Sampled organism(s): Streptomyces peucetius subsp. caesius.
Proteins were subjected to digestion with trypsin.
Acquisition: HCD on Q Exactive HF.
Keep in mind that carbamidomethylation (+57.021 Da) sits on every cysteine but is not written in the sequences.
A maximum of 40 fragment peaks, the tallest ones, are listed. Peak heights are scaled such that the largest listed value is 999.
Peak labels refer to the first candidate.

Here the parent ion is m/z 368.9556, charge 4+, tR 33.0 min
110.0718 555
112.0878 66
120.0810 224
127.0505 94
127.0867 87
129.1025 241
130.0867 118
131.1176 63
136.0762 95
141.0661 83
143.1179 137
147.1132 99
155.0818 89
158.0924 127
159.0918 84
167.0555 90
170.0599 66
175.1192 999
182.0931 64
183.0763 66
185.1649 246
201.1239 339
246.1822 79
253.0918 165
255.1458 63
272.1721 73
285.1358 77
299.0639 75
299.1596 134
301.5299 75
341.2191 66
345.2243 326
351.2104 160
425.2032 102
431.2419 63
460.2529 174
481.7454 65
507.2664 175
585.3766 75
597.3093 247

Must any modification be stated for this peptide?
No, there is none to report.

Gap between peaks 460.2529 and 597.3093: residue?
Here the gap is 137.0564, a match for histidine (H) with its residue mass of 137.0589.

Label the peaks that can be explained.
- y1 +R, 175.1192
- y3 +GL, 345.2243
- y4 +D, 460.2529
- y5 +H, 597.3093
- y5 2+, 299.1596
- y7 2+ +DH, 425.2032
- y8 2+ +L, 481.7454
- b3 +VLQ, 341.2191
- y1-NH3, 158.0924
- a2, 185.1649
- DH internal, 253.0918
- imm(H), 110.0718
- imm(R-NH3), 112.0878

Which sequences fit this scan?
VLQAVLDHHDGLR
Assignment confidence: 0.99

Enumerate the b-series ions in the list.
b3.